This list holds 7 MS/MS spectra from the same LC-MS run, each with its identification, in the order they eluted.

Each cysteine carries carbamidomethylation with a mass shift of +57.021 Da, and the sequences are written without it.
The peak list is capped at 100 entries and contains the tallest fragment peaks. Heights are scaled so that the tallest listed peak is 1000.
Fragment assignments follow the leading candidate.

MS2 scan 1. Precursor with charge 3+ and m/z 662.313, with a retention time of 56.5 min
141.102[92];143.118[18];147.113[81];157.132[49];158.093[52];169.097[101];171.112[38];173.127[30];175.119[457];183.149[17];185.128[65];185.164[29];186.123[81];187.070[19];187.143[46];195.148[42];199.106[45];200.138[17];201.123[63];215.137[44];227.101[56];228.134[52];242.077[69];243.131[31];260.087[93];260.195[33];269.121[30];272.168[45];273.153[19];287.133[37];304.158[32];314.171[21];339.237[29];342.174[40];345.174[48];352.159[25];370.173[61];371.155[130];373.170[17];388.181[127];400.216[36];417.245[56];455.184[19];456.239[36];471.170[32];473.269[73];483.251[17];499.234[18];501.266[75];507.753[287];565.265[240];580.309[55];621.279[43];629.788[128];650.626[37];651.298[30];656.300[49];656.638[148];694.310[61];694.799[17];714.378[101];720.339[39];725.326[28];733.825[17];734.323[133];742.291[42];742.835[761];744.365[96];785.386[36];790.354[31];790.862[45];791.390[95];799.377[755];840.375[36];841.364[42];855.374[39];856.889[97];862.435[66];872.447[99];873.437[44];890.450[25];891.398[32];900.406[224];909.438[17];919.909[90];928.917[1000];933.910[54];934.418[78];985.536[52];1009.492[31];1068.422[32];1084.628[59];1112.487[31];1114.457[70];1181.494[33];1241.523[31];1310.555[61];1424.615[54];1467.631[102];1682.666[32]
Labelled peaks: {"y1-NH3": 158.09, "b2-NH3": 169.10, "y1": 175.12, "b2": 186.12, "internal PE-CO": 199.11, "internal LE-CO": 215.14, "internal PE": 227.10, "internal GSD-H2O": 242.08, "internal LE": 243.13, "internal GSD": 260.09, "b3": 273.15, "y2-NH3": 287.13, "y2": 304.16, "b4-H2O": 370.17, "b4-NH3": 371.16, "internal GSDI": 373.17, "b4": 388.18, "y3-NH3": 400.22, "y3": 417.25, "internal PEED": 471.17, "a5": 473.27, "b5-H2O": 483.25, "b5": 501.27, "y7 2+": 507.75, "y8 2+": 565.27, "y4": 580.31, "y9-NH3 2+": 621.28, "y9 2+": 629.79, "parent-NH3 3+": 656.64, "y10 2+": 694.31, "b12-NH3 2+": 694.80, "y11-H2O 2+": 733.83, "y11-NH3 2+": 734.32, "y11 2+": 742.84, "y12-NH3 2+": 790.86, "y12 2+": 799.38, "y6-NH3": 841.36, "y13 2+": 856.89, "y14-H2O 2+": 891.40, "y14 2+": 900.41, "y15-H2O 2+": 919.91, "y15 2+": 928.92, "y11-NH3": 1467.63}
Top hit: KGSDIPEEDRDYYLER - 0.99

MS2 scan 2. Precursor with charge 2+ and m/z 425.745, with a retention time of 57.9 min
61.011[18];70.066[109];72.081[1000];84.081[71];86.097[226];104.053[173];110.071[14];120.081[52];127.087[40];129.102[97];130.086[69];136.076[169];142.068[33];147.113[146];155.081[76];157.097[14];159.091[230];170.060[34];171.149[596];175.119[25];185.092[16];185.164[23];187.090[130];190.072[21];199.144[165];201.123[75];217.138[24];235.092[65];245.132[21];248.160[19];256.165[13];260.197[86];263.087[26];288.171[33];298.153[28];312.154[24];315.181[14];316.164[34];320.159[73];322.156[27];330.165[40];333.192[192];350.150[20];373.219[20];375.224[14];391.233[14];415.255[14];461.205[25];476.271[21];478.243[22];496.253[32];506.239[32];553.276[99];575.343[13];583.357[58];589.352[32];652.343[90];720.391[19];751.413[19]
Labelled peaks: {"imm V": 72.08, "imm K-NH3": 84.08, "y1-H2O": 129.10, "y1-NH3": 130.09, "imm Y": 136.08, "y1": 147.11, "internal VG": 157.10, "imm W": 159.09, "a2": 171.15, "b2": 199.14, "internal VVG": 256.17, "y2-H2O": 315.18, "y2-NH3": 316.16, "internal VGY": 320.16, "internal YW-CO": 322.16, "y2": 333.19, "internal YW": 350.15, "y3-H2O": 478.24, "y3": 496.25, "internal VGYW": 506.24, "y4": 553.28, "y5": 652.34, "y6": 751.41}
Top hit: VVVGYWK - 0.99

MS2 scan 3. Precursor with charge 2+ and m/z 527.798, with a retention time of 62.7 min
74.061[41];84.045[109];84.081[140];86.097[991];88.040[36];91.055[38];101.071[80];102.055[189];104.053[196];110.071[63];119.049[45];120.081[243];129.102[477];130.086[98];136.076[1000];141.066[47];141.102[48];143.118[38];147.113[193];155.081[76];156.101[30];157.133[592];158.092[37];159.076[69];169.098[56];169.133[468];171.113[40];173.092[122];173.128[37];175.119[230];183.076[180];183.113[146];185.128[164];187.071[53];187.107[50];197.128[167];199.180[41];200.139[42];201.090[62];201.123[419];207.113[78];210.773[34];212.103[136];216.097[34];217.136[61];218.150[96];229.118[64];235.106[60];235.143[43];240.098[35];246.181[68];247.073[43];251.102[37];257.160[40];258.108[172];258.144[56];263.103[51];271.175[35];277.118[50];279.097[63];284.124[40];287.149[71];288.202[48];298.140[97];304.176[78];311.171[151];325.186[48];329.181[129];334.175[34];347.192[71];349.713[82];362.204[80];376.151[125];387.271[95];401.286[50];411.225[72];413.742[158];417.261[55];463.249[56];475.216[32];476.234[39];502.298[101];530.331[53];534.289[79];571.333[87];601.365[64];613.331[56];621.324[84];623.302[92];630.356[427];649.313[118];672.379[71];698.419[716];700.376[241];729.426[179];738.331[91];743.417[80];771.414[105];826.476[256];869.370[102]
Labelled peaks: {"imm E-H2O": 84.05, "imm L/I": 86.10, "a1": 102.06, "y1-NH3": 158.09, "a2": 173.09, "y1": 175.12, "b2-H2O": 183.08, "b2": 201.09, "b3-H2O": 240.10, "b3": 258.11, "y2-NH3": 271.18, "y2": 288.20, "internal PAE": 298.14, "internal AGVP": 325.19, "y6 2+": 349.71, "y3": 401.29, "internal PAEL": 411.23, "y4": 530.33, "y5": 601.37, "y6": 698.42}
Top hit: EAGVPAELIR - 0.99

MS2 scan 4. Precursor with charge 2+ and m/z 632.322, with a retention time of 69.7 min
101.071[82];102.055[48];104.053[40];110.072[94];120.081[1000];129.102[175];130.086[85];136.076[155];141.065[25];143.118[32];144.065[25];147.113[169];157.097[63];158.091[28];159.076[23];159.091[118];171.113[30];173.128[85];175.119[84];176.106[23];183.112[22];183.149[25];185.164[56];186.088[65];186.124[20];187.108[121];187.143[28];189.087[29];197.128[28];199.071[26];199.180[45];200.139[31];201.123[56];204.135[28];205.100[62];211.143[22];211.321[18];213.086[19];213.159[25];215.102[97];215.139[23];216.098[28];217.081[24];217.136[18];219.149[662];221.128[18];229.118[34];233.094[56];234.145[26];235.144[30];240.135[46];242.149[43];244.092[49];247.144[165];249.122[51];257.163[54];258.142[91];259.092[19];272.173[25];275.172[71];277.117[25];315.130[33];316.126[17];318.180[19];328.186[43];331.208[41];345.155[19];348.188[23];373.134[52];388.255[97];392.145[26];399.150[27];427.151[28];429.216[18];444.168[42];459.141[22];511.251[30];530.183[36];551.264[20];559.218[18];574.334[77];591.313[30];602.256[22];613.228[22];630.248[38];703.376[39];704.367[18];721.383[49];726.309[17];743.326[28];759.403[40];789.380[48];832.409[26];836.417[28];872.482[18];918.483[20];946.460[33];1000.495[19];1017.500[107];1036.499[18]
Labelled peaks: {"imm Q": 101.07, "imm E": 102.06, "imm F": 120.08, "y1-H2O": 129.10, "y1-NH3": 130.09, "internal VA-CO": 143.12, "y1": 147.11, "internal AN-CO": 158.09, "imm W": 159.09, "internal VA": 171.11, "internal AN": 186.09, "internal NE-CO": 216.10, "a2": 219.15, "internal LQ": 242.15, "internal NE": 244.09, "b2": 247.14, "y2-H2O": 257.16, "y2-NH3": 258.14, "internal EE": 259.09, "y2": 275.17, "internal ANE": 315.13, "internal EW": 316.13, "b3": 318.18, "internal NEE": 373.13, "y3": 388.26, "internal ANEE": 444.17, "internal NEEW": 559.22, "y4": 574.33, "y5": 703.38, "y7": 946.46, "y8": 1017.50}
Top hit: FVANEEWLQK - 0.99

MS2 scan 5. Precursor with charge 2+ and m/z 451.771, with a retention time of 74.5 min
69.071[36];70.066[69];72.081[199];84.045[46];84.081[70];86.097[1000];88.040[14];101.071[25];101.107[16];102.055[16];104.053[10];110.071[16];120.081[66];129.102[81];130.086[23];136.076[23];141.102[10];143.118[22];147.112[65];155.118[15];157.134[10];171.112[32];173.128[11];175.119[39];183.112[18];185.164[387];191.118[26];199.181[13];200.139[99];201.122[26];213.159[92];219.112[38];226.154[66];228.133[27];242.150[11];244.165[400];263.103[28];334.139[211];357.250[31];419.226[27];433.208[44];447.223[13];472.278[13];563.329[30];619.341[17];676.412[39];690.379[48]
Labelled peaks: {"imm P": 70.07, "imm V": 72.08, "imm K-NH3": 84.08, "imm L/I": 86.10, "imm D": 88.04, "imm K": 101.11, "imm F": 120.08, "y1-H2O": 129.10, "y1-NH3": 130.09, "internal VA-CO": 143.12, "y1": 147.11, "internal VA": 171.11, "a2": 185.16, "internal AF-CO": 191.12, "b2": 213.16, "internal AF": 219.11, "y2-H2O": 226.15, "y2": 244.17, "internal FD": 263.10, "internal AFD": 334.14, "y3": 357.25, "internal VAFD": 433.21, "internal AFDI": 447.22, "y4": 472.28, "y5": 619.34, "y6": 690.38}
Top hit: IVAFDIPK - 0.99

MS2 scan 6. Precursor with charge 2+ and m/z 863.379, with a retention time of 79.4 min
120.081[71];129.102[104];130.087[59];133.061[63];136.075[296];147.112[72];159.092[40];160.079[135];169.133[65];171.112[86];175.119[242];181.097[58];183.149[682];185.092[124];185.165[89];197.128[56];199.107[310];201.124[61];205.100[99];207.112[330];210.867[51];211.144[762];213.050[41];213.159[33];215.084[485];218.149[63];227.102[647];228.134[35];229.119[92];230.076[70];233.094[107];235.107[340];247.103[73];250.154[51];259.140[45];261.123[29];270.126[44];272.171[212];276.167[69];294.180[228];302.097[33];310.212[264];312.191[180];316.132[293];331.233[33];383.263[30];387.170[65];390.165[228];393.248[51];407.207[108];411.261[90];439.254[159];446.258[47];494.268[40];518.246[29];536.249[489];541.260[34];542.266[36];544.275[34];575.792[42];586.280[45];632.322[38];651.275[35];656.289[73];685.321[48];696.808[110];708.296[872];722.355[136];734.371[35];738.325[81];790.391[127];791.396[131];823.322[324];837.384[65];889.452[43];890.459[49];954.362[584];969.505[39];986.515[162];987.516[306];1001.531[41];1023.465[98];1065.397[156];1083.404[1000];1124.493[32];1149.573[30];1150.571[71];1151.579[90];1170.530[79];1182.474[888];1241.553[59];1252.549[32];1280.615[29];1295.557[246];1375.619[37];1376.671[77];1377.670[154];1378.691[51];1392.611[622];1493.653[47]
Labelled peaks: {"internal TP-CO": 171.11, "y1": 175.12, "internal TP-H2O": 181.10, "internal PL-CO": 183.15, "internal LV-CO": 185.17, "internal TP": 199.11, "internal VE-CO": 201.12, "a2": 205.10, "internal PL": 211.14, "internal LV": 213.16, "b2-H2O": 215.08, "internal VE": 229.12, "b2": 233.09, "y2-NH3": 259.14, "y2": 276.17, "internal TPL-H2O": 294.18, "internal GDE": 302.10, "internal PLV": 310.21, "internal TPL": 312.19, "b3-H2O": 316.13, "y3": 407.21, "internal TPLV": 411.26, "internal PLVE": 439.25, "y4": 536.25, "b5": 544.28, "y5": 651.28, "internal PLVEMD": 685.32, "y12 2+": 696.81, "y6": 708.30, "y13-H2O 2+": 738.33, "y7": 823.32, "y8": 954.36, "y9-H2O": 1065.40, "y9": 1083.40, "y10": 1182.47, "y11": 1295.56, "y12": 1392.61, "y13": 1493.65}
Top hit: MTTPLVEMDGDEMTR - 0.99

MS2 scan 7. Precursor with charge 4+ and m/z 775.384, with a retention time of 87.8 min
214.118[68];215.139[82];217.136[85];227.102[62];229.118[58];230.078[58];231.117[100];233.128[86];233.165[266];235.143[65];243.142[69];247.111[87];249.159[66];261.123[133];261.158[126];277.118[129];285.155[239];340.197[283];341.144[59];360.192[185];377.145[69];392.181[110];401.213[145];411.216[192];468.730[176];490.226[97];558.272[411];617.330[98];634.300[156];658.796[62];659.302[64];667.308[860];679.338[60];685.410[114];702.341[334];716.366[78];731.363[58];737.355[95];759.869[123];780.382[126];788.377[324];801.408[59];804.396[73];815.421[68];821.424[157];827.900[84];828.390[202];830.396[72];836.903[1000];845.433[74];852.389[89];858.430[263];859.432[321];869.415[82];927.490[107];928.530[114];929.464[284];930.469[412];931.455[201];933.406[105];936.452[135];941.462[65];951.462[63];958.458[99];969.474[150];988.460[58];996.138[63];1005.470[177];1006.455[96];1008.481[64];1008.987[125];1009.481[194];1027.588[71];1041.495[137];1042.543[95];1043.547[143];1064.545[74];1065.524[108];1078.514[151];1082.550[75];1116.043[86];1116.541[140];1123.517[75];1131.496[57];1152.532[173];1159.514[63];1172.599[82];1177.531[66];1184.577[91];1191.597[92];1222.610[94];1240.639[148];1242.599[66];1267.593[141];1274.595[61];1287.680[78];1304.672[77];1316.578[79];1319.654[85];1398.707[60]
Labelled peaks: {"internal TI": 215.14, "internal PE": 227.10, "internal DL": 229.12, "internal ND": 230.08, "a2": 233.17, "internal GGK": 243.14, "b2": 261.16, "internal KPN": 340.20, "internal FND": 377.15, "y3": 401.21, "y6 2+": 411.22, "y7 2+": 468.73, "b4": 490.23, "y15 3+": 558.27, "y11-NH3 2+": 658.80, "y11-NH3 2+ M+1": 659.30, "y11 2+": 667.31, "b6": 731.36, "y13 2+": 759.87, "y14 2+": 788.38, "y6-NH3": 804.40, "y6": 821.42, "y15-H2O 2+": 827.90, "y15-NH3 2+": 828.39, "y15 2+": 836.90, "y7": 936.45, "b8-H2O": 951.46, "y17 2+": 958.46, "b8": 969.47, "y18 2+": 1008.99, "y18 2+ M+1": 1009.48, "b9-H2O": 1064.55, "y19 2+": 1065.52, "b9": 1082.55, "y20 2+": 1116.04, "y20 2+ M+1": 1116.54, "y21 2+": 1184.58, "b11-H2O": 1222.61, "b11": 1240.64, "y11-NH3": 1316.58}
Top hit: IFNDLQHTITGWPGGKPNADDTYRPER - 0.99

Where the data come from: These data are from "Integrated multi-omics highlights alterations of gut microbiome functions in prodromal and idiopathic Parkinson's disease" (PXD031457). Fecal proteins reduced (DTT), alkylated (iodoacetamide), SP3 bead clean-up, trypsin digestion, two peptide elution fractions; nanoLC on Acclaim PepMap C18 coupled via TriVersa NanoMate to Q Exactive HF, full MS 350-1550 m/z at 120,000 resolution, label-free. The proteins were cleaved with trypsin. Source instrument: Q Exactive HF.